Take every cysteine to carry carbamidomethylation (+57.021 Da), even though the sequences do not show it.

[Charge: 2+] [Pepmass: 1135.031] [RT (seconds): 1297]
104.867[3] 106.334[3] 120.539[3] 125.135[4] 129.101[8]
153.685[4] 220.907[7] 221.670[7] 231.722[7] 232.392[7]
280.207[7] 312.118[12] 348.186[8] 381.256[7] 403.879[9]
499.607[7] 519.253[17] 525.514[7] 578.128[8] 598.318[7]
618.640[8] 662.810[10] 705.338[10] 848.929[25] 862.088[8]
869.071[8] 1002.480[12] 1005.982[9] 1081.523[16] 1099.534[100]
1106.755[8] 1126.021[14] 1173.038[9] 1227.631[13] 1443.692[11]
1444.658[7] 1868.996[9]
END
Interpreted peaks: y4 (348.186), y6 +GN (519.253), y11 (1002.480), y12 +P (1099.534), y13 +K (1227.631), y15 +SE (1443.692), y18++ +GPV (848.929), y22++ (1005.982), y1-H2O (129.101), y12-H2O (1081.523), b3-H2O (312.118), parent-H2O++ (1126.021)
Ranking:
1. EEAAGDGPVSEKPPAESVGNGGSK - good, 90%
Explained intensity: 59%; Cleavages seen: 8 of 23; Order taken from the database: A3-D6, G7-V9, S10-E11, P14-V18, G19-N20, G21-K24

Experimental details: The sample: run type: standard. Which fragmentation method? HCD. The peptides are synthetic standards.